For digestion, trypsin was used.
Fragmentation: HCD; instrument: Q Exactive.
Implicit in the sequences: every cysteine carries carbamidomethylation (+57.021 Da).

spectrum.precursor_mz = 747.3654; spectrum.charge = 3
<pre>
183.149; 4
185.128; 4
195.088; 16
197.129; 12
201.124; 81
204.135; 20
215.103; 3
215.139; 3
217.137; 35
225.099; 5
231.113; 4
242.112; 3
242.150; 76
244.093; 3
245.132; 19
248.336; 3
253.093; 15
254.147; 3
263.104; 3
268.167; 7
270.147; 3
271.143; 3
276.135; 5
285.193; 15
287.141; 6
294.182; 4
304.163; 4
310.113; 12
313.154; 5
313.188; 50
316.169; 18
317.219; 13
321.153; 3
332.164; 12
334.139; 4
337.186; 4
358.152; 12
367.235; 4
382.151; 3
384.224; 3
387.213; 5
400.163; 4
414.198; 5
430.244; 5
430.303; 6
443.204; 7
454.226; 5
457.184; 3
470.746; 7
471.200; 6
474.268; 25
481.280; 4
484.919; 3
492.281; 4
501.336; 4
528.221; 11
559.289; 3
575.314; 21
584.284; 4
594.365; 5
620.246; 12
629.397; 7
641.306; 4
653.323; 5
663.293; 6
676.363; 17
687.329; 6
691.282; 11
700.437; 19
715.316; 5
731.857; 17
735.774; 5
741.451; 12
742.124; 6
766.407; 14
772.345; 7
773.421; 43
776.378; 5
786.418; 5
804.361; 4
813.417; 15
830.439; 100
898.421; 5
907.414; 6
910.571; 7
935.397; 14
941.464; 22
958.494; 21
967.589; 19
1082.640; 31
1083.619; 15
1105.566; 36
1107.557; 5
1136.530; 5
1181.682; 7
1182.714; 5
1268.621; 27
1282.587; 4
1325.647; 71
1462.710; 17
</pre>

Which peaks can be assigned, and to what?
[(304.163, "y2"), (474.268, "y4"), (575.314, "y5"), (676.363, "y6"), (773.421, "y7"), (387.213, "y7^2+"), (830.439, "y8"), (958.494, "y9"), (1105.566, "y10"), (1268.621, "y11"), (1325.647, "y12"), (1462.710, "y13"), (731.857, "y13^2+"), (898.421, "y16^2+"), (201.124, "b2"), (332.164, "b3"), (1282.587, "b11"), (813.417, "y8-NH3"), (941.464, "y9-NH3"), (470.746, "y9-H2O^2+"), (185.128, "int. LA"), (195.088, "int. HG"), (217.137, "int. ML-CO"), (225.099, "int. DH-CO"), (245.132, "int. ML"), (253.093, "int. DH"), (263.104, "int. FD"), (276.135, "int. FQ"), (310.113, "int. DHG"), (316.169, "int. MLA"), (334.139, "int. AFD"), (358.152, "int. HGY"), (400.163, "int. FDH"), (457.184, "int. FDHG"), (471.200, "int. AFDH")]

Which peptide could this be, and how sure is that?
TVMLAFDHGYFQGPTTGLER (firm, 99%)

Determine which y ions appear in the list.
y2, y4, y5, y6, y7, y8, y9, y10, y11, y12, y13 and y16.

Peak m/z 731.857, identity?
m/z 731.857 is y13^2+: the last 13 residues (HGYFQGPTTGLER), charge 2+.

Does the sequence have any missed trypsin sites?
It has none.